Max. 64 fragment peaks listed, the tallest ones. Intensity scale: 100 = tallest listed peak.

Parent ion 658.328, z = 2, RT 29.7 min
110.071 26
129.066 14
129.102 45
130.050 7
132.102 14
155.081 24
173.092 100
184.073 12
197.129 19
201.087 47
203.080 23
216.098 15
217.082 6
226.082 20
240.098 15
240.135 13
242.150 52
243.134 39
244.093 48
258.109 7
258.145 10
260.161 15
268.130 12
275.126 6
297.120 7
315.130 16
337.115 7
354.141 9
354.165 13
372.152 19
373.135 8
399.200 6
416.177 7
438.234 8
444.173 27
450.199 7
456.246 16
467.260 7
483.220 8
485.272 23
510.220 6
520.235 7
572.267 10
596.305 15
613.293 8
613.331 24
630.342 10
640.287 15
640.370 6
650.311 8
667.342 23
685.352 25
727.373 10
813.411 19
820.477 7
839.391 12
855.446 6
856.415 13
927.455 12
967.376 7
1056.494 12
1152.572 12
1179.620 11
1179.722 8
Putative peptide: AENEKIQNEQL
Estimated confidence: 99%
Modifications: none
Elemental formula: C54H90N16O22
Matched intensity: 47%
Bond coverage: 9 of 10
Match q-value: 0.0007
Protein's organism: Homo sapiens
Neutral mass: 1314.641 Da
Identified fragments: 132.102 = y1 | 173.092 = a2 | 201.087 = b2 | 242.150 = y2-H2O | 243.134 = y2-NH3 | 260.161 = y2 | 297.120 = b3-H2O | 315.130 = b3 | 354.141 = QNE-H2O internal | 372.152 = QNE internal | 373.135 = ENE internal | 416.177 = a4 | 444.173 = b4 | 485.272 = NEKI internal | 520.235 = b9-NH3^2 | 572.267 = b5 | 613.293 = y5-H2O | 667.342 = b6-H2O | 685.352 = b6 | 813.411 = b7 | 927.455 = b8 | 1056.494 = b9

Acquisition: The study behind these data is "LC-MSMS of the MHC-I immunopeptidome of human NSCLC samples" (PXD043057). Sample: Homo sapiens. Sample details: material: lung tumor tissue; clinical group: non-small cell lung carcinoma; extract: MHC class I immunoprecipitation (W6/32), eluted peptides. The experiment did not involve protease digestion of the sample. Spectra from orbitrap.